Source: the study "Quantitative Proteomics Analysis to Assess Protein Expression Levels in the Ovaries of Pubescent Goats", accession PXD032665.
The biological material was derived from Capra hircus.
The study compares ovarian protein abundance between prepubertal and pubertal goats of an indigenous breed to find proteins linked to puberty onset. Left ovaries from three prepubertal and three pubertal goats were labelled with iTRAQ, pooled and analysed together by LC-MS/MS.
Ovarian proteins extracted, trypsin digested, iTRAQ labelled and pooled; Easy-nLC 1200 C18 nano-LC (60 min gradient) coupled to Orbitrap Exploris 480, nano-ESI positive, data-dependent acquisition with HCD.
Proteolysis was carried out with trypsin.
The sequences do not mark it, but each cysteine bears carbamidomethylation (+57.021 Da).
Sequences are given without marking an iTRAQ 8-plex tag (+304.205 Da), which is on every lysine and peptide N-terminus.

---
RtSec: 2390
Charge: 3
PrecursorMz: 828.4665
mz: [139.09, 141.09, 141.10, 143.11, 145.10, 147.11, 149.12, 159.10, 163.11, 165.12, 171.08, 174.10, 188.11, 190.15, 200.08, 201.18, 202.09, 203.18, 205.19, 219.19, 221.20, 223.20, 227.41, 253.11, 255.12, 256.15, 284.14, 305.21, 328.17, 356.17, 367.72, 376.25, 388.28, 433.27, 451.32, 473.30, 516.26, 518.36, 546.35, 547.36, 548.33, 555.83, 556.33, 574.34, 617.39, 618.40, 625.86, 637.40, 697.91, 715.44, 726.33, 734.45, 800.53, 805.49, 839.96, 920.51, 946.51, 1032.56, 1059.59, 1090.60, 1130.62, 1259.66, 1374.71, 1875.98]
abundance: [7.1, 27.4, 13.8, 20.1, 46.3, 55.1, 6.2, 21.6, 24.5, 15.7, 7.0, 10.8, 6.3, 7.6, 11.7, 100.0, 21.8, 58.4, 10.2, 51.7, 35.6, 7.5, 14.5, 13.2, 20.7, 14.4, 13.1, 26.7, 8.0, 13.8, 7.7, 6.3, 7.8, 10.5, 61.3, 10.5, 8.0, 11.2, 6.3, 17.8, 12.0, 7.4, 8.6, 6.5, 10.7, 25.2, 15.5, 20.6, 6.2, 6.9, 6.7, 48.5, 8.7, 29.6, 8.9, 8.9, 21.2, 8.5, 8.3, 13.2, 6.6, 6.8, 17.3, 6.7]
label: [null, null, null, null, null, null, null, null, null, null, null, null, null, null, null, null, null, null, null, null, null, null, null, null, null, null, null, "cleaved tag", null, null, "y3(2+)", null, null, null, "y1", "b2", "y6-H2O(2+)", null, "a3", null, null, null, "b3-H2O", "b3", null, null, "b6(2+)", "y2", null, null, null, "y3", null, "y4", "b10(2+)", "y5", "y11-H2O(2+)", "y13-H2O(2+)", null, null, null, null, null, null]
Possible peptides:
1. PATEKDLAEDAPWK, 0.99
Elemental formula: C91[13C]21H179N26[15N]3O33; Calculated mass: 2482.3836 Da; Order taken from the database: P1-A2, E4-D6, L7-E9